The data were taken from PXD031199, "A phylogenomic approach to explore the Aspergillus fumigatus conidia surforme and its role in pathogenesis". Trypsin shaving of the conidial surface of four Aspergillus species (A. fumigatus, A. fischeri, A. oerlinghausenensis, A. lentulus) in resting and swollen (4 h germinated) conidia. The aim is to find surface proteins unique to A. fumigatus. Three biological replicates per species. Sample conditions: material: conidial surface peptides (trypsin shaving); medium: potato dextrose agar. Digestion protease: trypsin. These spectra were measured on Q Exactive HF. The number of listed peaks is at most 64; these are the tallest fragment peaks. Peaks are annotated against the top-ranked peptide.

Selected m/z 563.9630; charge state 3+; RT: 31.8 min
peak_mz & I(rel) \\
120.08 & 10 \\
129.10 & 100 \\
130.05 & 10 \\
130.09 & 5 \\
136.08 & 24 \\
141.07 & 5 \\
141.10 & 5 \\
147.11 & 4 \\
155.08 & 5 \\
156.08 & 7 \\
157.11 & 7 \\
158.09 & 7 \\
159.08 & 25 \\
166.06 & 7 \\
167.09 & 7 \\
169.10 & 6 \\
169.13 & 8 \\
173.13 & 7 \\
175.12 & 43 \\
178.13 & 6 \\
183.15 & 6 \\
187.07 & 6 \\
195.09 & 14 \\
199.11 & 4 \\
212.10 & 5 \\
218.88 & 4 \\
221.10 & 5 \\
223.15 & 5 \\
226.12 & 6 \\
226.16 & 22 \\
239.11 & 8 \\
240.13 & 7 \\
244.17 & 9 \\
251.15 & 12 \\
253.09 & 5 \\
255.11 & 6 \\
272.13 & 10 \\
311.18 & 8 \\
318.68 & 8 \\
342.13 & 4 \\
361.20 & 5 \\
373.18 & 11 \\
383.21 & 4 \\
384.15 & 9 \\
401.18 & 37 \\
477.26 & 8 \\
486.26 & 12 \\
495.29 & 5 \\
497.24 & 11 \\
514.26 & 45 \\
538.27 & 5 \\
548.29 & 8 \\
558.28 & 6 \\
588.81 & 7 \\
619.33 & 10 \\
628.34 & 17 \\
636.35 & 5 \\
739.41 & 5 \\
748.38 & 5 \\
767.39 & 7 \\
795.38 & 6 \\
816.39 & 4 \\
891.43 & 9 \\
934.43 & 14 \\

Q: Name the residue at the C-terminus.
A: It is arginine (R).

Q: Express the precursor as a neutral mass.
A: It is 1688.867 Da, since (m/z − 1.00728) × 3 gives that value.

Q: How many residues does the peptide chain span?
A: It contains 14 residues.

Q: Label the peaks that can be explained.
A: 175.12: y1, 636.35: y5, 318.68: y5^2, 383.21: y6^2, 588.81: y10^2, 767.39: y13^2, 272.13: b2, 401.18: b3, 514.26: b4, 739.41: b6, 157.11: y1-H2O, 158.09: y1-NH3, 477.26: y3-NH3, 548.29: y4-NH3, 619.33: y5-NH3, 748.38: y6-NH3, 934.43: y8-NH3, 255.11: b2-NH3, 384.15: b3-NH3, 497.24: b4-NH3, 361.20: b6-H2O^2, 373.18: a3, 486.26: a4, 558.28: precursor-NH3^3, 159.08: int. GE-CO, 187.07: int. GE, 226.16: int. PK, 136.08: immonium Y

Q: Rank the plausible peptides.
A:
1) RDELPKGEEAAYRR (confidence 99%)